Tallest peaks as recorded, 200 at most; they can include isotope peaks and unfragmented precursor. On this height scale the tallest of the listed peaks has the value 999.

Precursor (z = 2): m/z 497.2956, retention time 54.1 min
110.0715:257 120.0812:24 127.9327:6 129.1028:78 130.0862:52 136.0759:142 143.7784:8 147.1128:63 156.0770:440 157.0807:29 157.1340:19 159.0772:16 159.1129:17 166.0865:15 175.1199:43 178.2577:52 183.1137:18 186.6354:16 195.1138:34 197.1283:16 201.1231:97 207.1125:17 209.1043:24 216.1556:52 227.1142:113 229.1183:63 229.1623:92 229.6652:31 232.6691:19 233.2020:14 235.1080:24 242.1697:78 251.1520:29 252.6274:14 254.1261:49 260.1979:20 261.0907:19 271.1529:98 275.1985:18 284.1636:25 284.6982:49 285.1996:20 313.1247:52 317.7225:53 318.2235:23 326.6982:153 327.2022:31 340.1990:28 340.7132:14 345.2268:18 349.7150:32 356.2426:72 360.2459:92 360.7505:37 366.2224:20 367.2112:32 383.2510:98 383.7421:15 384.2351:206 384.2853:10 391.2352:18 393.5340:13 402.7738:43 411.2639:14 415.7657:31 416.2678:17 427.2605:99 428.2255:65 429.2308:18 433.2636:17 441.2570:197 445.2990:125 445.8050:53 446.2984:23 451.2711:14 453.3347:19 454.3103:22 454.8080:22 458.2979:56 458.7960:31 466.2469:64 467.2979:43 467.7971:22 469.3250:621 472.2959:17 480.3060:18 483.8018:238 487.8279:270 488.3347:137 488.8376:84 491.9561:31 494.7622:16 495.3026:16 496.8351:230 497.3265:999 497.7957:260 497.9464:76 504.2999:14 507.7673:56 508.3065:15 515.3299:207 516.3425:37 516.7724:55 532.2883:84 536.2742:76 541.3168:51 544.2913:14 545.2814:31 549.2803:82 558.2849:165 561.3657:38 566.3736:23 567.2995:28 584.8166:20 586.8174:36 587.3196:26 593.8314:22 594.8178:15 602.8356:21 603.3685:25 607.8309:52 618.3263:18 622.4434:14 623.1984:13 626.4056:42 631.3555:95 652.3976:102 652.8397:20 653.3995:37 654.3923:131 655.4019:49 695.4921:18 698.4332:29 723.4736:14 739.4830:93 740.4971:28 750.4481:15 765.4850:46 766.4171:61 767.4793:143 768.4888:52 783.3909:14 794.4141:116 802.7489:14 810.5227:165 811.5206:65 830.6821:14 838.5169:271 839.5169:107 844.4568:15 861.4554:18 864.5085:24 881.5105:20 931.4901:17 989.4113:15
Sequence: RVGDLILAH
Estimated confidence: very high
Molecular formula: C44H76N14O12; Theoretical neutral mass: 992.5767 Da; Matched intensity: 20%; Cleavages seen: 4 of 8; Species: Homo sapiens; Stretches of unproven order: R1-D4
Fragment annotation:
- 110.07: immonium H
- 156.08: y1
- 157.08: y1 13C
- 209.10: y2-H2O
- 227.11: y2
- 340.20: y3
- 428.23: b4
- 429.23: b4 13C
- 654.39: b6
- 655.40: b6 13C
- 739.48: a7
- 750.45: b7-NH3
- 767.48: b7
- 768.49: b7 13C
- 810.52: a8
- 811.52: a8 13C
- 838.52: b8
- 839.52: b8 13C

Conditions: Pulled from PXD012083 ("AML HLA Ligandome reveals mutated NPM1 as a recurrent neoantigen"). The specimen is from Homo sapiens. The study profiles HLA class I and class II (HLA-DR) ligandomes of primary acute myeloid leukemia tumor samples and two AML cell lines to look for endogenous neoantigens from recurrent shared mutations such as NPM1. Thirteen patient PBMC samples were each measured three times with complementary acquisition methods on an Orbitrap Elite, and the cell lines were measured on a Fusion Lumos. Experimental condition: clinical group: acute myeloid leukemia; extract: HLA-bound peptides (immunoprecipitation). Prep note: protease digestion skipped. MS2 fragmentation method: HCD.